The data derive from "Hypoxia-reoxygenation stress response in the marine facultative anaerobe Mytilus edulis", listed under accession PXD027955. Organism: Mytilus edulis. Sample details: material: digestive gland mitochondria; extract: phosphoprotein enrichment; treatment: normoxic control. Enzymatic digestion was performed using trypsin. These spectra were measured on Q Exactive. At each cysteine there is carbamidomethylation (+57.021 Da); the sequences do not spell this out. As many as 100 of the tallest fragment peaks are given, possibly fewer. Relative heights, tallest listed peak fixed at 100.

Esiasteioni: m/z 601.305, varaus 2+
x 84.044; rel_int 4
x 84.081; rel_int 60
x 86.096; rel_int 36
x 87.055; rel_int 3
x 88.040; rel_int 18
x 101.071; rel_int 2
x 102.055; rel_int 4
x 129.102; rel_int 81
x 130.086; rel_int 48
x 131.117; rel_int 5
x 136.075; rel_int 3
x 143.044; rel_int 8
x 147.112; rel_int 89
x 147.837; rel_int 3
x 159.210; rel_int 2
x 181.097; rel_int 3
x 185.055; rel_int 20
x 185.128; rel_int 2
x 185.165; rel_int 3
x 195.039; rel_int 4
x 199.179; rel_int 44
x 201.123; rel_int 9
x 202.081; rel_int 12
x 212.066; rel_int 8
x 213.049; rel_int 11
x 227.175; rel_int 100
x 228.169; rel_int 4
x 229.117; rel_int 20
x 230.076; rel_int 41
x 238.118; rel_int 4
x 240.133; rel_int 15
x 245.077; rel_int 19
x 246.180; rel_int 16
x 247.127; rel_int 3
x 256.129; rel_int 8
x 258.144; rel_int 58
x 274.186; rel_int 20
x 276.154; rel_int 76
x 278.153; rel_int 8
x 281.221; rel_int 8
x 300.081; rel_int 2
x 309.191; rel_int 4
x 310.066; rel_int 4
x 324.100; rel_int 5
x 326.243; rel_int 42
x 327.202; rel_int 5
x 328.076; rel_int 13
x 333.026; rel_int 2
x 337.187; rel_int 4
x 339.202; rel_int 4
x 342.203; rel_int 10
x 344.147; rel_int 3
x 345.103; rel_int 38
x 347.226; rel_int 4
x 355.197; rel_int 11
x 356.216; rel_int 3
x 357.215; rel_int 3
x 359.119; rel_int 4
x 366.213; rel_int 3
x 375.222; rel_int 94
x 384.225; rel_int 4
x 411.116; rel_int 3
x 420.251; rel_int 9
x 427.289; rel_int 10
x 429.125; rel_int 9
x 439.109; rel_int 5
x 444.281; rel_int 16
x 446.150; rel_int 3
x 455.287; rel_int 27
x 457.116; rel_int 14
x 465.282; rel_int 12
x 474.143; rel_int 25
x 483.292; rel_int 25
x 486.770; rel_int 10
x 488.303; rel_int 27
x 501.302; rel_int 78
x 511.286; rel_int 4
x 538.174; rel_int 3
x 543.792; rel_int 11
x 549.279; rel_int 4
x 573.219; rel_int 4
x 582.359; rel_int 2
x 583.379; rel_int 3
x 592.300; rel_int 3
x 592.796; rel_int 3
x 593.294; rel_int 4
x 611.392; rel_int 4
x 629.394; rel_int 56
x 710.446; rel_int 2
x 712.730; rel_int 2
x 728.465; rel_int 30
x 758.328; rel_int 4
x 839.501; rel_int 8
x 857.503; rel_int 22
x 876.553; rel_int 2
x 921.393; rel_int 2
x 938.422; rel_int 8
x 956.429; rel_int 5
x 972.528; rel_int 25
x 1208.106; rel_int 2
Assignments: 147.112 y1 +K, 246.180 y2 +V, 347.226 y3 +T, 444.281 y4 +P, 501.302 y5 +G, 629.394 y6 +K, 728.465 y7 +V, 857.503 y8 +E, 972.528 y9 +D, 486.770 y9++, 543.792 y10++ +N, 230.076 b2 +DN, 345.103 b3 +D, 474.143 b4 +E, 573.219 b5 +V, 758.328 b7 +KG, 956.429 b9 +PT, 129.102 y1-H2O, 130.086 y1-NH3, 228.169 y2-H2O, 483.292 y5-H2O, 611.392 y6-H2O, 710.446 y7-H2O, 839.501 y8-H2O, 420.251 y8-H2O++, 212.066 b2-H2O, 213.049 b2-NH3, 328.076 b3-NH3, 457.116 b4-NH3, 938.422 b9-H2O, 88.040 a1, 202.081 a2, 446.150 a4, 592.300 precursor-H2O++, 592.796 precursor-NH3++, 201.123 int(TV), 229.117 int(EV), 238.118 int(GPT-H2O), 245.077 int(DE), 256.129 int(GPT), 339.202 int(EVK-H2O), 355.197 int(GPTV), 357.215 int(EVK), 359.119 int(NDE), 384.225 int(KGPT), 84.044 imm(E-H2O), 84.081 imm(K-NH3), 87.055 imm(N), 102.055 imm(E), 593.294 precursor-NH3++ isotope
Shortlist:
1. DNDEVKGPTVK	99%
Mods: none | Theoretical neutral mass: 1200.5986 Da | Backbone bonds with an ion: 10 of 10 | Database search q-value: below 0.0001 | Protein match: Tyrosine-protein kinase (MEDL_6393, A0A8S3Q462) | Location: 177-187 | Species: Mytilus edulis | Stretches of unproven order: none